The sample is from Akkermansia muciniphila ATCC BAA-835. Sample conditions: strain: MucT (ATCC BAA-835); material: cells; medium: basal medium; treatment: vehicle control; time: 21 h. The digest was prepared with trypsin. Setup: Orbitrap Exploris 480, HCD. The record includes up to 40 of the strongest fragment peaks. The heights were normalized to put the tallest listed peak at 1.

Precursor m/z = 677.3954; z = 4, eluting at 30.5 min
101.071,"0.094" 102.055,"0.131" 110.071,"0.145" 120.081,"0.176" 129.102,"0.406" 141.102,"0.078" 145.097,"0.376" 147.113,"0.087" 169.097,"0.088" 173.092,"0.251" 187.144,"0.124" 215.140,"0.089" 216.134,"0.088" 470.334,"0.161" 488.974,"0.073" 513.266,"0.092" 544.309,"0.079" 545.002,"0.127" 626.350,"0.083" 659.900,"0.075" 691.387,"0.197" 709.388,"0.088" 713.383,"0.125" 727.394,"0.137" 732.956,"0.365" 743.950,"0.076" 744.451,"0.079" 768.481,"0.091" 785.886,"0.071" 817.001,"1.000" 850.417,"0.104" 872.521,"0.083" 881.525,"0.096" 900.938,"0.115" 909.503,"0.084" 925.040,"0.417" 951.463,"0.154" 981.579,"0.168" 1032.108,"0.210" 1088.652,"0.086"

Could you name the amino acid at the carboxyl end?
Lysine, symbol K.

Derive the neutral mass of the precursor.
Neutral mass: 2705.552 Da; formula: (m/z − 1.00728) × 4.

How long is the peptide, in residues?
It has 25 residues.

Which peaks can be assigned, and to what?
102.055: imm. E, 129.102: y1-H2O, 141.102: int PA-CO, 145.097: a2, 147.113: y1, 169.097: int PA, 173.092: b2, 187.144: y3++, 215.140: int LT, 470.334: y4, 488.974: y12+++, 513.266: b6-H2O, 545.002: y14+++, 626.350: b7-H2O, 727.394: b8-H2O, 732.956: y12++, 768.481: y13++, 817.001: y14++, 872.521: y15-H2O++, 881.525: y15++, 925.040: y16++, 981.579: y17++, 1032.108: y18++, 1088.652: y19++

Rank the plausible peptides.
TATGTVLTLSEPAPAWKDRLKPILK [firm]

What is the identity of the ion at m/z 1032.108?
The peak at m/z 1032.108 comes from y18++, that is, the last 18 residues (TLSEPAPAWKDRLKPILK), charge 2+.

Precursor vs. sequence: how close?
The calculated m/z is 677.3943, so the error is +1.7 ppm.

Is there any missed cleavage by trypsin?
The count is 2, after K17 and R19.